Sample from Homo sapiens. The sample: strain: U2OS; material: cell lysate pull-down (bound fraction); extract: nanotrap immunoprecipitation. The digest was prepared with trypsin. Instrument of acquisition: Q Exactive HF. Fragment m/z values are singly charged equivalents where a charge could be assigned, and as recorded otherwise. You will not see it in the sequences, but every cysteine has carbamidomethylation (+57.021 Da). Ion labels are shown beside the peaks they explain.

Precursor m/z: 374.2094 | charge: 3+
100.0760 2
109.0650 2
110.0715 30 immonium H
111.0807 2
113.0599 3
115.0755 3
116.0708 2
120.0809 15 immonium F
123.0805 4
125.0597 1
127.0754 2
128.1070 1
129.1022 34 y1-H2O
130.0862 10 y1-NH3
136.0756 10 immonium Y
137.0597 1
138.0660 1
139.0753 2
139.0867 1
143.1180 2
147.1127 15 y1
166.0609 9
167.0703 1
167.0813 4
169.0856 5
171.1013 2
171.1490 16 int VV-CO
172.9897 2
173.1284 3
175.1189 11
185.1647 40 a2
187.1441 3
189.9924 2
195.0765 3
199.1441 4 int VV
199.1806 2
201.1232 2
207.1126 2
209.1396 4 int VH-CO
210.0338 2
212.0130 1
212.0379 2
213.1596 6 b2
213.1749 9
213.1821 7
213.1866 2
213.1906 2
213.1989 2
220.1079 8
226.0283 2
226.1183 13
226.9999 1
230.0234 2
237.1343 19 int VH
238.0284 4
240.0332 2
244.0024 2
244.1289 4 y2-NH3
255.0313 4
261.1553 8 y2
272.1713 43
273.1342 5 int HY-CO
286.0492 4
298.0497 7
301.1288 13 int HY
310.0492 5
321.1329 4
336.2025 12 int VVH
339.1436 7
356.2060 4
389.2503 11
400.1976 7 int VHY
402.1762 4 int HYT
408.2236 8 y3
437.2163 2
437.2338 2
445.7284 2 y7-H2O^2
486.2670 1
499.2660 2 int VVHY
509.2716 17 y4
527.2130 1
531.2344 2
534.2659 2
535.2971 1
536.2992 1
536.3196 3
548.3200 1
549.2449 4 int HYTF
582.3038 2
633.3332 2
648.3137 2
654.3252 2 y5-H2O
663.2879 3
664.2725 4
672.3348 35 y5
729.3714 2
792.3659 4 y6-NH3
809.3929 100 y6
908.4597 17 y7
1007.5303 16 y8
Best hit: IVVHYTFNK - confident, 99%
Bond coverage: 8 of 8 | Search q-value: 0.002 | Source protein: Dolichyl-diphosphooligosaccharide--protein glycosyltransferase subunit 1 (RPN1, P04843) | Residues: 424-432 | Neutral mass: 1119.606 Da